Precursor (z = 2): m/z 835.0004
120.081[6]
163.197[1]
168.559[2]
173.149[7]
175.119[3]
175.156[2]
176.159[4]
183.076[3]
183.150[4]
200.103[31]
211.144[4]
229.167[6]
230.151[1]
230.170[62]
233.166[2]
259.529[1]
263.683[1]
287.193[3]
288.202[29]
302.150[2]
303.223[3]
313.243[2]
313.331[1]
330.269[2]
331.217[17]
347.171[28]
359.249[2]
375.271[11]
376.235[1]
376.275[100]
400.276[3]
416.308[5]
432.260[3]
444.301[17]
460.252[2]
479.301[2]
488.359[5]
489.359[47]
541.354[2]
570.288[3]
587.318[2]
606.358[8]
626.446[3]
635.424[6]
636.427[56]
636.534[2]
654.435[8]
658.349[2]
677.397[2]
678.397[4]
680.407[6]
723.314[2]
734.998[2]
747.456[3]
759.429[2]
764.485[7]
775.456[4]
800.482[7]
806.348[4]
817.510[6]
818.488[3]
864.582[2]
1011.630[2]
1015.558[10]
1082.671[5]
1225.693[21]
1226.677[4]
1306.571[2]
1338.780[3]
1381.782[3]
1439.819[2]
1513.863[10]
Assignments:
175.119: y1 +R
288.202: y2 +L
587.318: y5 +PSD
658.349: y6 +A
1015.558: y9 +PLF
1225.693: y11 +PL
1338.780: y12 +L
331.217: b1 +(tmt)-T
444.301: b2 +L
541.354: b3 +P
654.435: b4 +L
864.582: b6 +PL
1011.630: b7 +F
1082.671: b8 +A
1381.782: b11 +PSD
570.288: y5-NH3
636.427: b4-H2O
303.223: a1
416.308: a2
626.446: a4
120.081: immonium F
230.170: tag ion
Putative peptide: (tmt)-TLPLPLFAPSDLR
Match confidence: 99%
PTMs: a TMT 6/10/11-plex tag on the N-terminus
Molecular formula: C76[13C]4H130N17[15N]O20
Theoretical neutral mass: 1667.9813 Da
Precursor mass error: +2.9 ppm
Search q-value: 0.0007
Source protein: Titin-cap (TCAP, A0A8V1A1B3)
Protein positions: 101-113
Taxon: Gallus gallus
Measured neutral mass: 1667.986 Da

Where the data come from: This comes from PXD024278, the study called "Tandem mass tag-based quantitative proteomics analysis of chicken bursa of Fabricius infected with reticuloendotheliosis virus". The sample derives from Gallus gallus. Experimental condition: strain: specific-pathogen-free chicken; material: bursa of Fabricius; fraction: 5. The peptides come from proteins digested with trypsin. The instrument in this experiment was Q Exactive Plus; ions were fragmented by HCD.